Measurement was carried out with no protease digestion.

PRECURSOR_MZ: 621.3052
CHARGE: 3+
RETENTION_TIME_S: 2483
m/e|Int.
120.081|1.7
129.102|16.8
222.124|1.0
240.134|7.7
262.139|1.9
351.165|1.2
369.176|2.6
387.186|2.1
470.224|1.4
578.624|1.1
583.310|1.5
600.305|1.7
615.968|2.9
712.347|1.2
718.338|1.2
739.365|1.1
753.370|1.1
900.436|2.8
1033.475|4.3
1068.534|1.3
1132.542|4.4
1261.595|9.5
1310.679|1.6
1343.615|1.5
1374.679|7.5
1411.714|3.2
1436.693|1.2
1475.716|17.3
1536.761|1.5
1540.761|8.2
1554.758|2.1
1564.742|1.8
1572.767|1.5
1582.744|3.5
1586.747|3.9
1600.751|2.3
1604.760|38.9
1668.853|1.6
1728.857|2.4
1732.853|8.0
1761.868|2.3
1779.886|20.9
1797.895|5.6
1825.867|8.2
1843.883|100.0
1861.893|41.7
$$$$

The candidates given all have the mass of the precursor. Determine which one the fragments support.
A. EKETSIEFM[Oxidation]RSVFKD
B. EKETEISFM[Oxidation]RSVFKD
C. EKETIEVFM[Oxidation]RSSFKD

Final answer: C, EKETIEVFM[Oxidation]RSSFKD. Matching the b and y ions to the spectrum gives 8 for A, 9 for B and 12 for C.

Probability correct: 0.99
Explained peaks: precursor 1861.893 | y13 1604.760 | y12 1475.716 | y10 1261.595 | y13-64 1540.761 | y14 1732.853 | b2-18 240.134 | y11 1374.679 | y9 1132.542 | y8 1033.475 | y13-18 1586.747 | b13-18 1582.744 | y12-64 1411.714 | b3-18 369.176 | b14 1728.857 | b13 1600.751 | b3 387.186 | y2 262.139 | F immonium 120.081 | y14-64 1668.853 | y11-64 1310.679 | b13-64 1536.761 | a13 1572.767 | b5-18 583.310 | b4-18 470.224 | b6-18 712.347 | y6 739.365